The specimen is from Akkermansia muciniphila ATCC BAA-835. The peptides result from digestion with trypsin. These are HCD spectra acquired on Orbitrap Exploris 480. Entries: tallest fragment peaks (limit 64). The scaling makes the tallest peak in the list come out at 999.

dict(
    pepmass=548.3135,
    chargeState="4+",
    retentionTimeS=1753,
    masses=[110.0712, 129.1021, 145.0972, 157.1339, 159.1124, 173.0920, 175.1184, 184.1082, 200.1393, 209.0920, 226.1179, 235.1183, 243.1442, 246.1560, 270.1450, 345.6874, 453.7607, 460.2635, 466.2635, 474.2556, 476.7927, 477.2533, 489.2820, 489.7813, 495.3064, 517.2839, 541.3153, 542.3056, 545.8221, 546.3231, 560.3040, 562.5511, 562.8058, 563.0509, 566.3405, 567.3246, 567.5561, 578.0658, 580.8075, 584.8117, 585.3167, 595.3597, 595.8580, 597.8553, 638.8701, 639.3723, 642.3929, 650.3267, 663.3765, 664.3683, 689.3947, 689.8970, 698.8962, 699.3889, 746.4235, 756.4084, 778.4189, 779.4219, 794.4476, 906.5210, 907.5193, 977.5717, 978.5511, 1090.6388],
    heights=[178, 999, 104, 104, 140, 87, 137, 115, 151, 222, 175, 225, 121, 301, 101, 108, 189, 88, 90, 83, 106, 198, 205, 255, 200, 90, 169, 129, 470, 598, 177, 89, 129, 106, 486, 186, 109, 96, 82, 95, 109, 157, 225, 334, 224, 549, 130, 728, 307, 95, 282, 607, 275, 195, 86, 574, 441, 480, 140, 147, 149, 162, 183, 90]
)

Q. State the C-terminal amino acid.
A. That is arginine (R).

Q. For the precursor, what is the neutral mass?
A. The m/z less the proton mass (1.00728), all multiplied by 4, is 2189.225 Da.

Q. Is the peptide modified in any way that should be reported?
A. No reportable modification.

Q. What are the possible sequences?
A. RVAPAALDAMIEKVGLSHRR [secure, 99%]

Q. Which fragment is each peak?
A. 175.1184 [y1]; 476.7927 [y8^2]; 541.3153 [y9^2]; 597.8553 [y10^2]; 663.3765 [y11^2]; 698.8962 [y12^2]; 466.2635 [y12^3]; 756.4084 [y13^2]; 542.3056 [y14^3]; 495.3064 [b5]; 566.3405 [b6]; 794.4476 [b8]; 489.2820 [b14^3]; 689.8970 [y12-H2O^2]; 110.0712 [H immonium]

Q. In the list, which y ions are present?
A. y1, y8, y9, y10, y11, y12, y13 and y14.